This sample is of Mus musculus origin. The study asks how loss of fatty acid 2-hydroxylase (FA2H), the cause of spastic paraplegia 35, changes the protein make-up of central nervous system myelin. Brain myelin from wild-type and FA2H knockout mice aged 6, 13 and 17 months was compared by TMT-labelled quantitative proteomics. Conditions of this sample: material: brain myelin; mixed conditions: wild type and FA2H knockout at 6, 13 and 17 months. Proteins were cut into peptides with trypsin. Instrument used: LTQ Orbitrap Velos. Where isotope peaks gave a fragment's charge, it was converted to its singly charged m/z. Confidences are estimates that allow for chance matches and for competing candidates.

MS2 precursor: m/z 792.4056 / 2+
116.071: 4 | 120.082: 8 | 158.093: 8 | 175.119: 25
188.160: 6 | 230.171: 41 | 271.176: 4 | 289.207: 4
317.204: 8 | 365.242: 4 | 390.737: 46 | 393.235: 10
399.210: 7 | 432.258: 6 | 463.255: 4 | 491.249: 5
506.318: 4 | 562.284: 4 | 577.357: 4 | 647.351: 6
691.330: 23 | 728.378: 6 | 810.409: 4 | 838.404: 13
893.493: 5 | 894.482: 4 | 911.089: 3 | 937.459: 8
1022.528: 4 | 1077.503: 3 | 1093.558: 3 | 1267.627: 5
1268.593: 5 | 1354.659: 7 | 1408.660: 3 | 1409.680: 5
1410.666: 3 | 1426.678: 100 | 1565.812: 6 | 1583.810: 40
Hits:
1) (tmt)-SC(pam)AEFVSGSQLR | 0.99
Modifications: a TMT 6/10/11-plex tag on the N-terminus and propionamide on C2 | Formula: C64[13C]4H111N18[15N]O22S | Calculated monoisotopic mass: 1582.7976 Da | Mass error: -0.6 ppm | Matched intensity: 50% | Cleavages seen: 7 of 11 | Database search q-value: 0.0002 | Order taken from the database: S7-L11
Marked peaks:
116.071: 4 [?] | 120.082: 8 [imm(F)] | 158.093: 8 [y1-NH3] | 175.119: 25 [y1]
188.160: 6 [?] | 230.171: 41 [whole tag] | 271.176: 4 [y2-NH3] | 289.207: 4 [a1]
317.204: 8 [b1] | 365.242: 4 [?] | 390.737: 46 [?] | 393.235: 10 [?]
399.210: 7 [?] | 432.258: 6 [?] | 463.255: 4 [a2] | 491.249: 5 [b2]
506.318: 4 [?] | 562.284: 4 [b3] | 577.357: 4 [?] | 647.351: 6 [y6]
691.330: 23 [b4] | 728.378: 6 [?] | 810.409: 4 [a5] | 838.404: 13 [b5]
893.493: 5 [y8] | 894.482: 4 [?] | 911.089: 3 [?] | 937.459: 8 [b6]
1022.528: 4 [y9] | 1077.503: 3 [?] | 1093.558: 3 [y10] | 1267.627: 5 [y11]
1268.593: 5 [?] | 1354.659: 7 [?] | 1408.660: 3 [?] | 1409.680: 5 [b11]
1410.666: 3 [?] | 1426.678: 100 [?] | 1565.812: 6 [?] | 1583.810: 40 [precursor]